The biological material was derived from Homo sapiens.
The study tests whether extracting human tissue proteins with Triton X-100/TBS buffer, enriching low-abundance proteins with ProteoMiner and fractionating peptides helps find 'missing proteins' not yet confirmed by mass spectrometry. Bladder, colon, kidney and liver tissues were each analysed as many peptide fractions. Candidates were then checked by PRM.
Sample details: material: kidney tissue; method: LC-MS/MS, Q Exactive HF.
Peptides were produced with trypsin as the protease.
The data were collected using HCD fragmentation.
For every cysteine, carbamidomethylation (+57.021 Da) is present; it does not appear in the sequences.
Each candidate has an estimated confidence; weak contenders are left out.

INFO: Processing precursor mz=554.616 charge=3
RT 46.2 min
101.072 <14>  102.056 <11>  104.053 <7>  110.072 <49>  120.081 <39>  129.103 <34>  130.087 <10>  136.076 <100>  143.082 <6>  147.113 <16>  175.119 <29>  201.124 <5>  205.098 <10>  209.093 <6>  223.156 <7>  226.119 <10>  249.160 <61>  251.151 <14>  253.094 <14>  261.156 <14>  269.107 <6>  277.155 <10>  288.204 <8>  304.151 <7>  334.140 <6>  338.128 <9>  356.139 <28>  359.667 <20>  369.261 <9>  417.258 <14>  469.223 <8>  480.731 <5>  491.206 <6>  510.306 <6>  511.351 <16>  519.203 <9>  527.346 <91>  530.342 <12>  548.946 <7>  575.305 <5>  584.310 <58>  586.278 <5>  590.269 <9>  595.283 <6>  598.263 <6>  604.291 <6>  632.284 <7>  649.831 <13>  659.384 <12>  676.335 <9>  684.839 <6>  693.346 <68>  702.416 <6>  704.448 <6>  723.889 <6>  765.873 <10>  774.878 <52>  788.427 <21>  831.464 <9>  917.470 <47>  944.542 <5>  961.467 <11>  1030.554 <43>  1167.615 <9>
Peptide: LYSMHLEEEINKR - very high
Mods: none | Molecular formula: C72H116N20O23S | Theoretical neutral mass: 1660.8243 Da | Cleavages seen: 11 of 12 | Source protein: Peptide chain release factor 1-like, mitochondrial (MTRF1L, Q9UGC7) | Position in protein: 295-307 | Precursor neutral mass: 1660.826 Da | Residues the ladder does not order: N11-K12
Peak annotations: 136.08 [Imm-Y], 693.35 [y11(2+)], 249.16 [a2], 584.31 [y9(2+)], 774.88 [y12(2+)], 110.07 [Imm-H], 917.47 [y7], 1030.55 [y8], 175.12 [y1], 356.14 [SMH internal], 788.43 [y6], 251.15 [HL internal], 417.26 [y3], 649.83 [y10(2+)], 530.34 [y4], 659.38 [y5], 102.06 [Imm-E], 277.16 [b2], 765.87 [y12-18(2+)], 519.20 [YSMH internal], 338.13 [SMH-18 internal], 1167.62 [y9], 469.22 [SMHL internal], 632.28 [b5], 104.05 [Imm-M], 223.16 [HL-28 internal], 548.95 [precursor-17(3+)], 269.11 [MH internal], 604.29 [a5], 684.84 [y11-17(2+)], 575.31 [y9-18(2+)]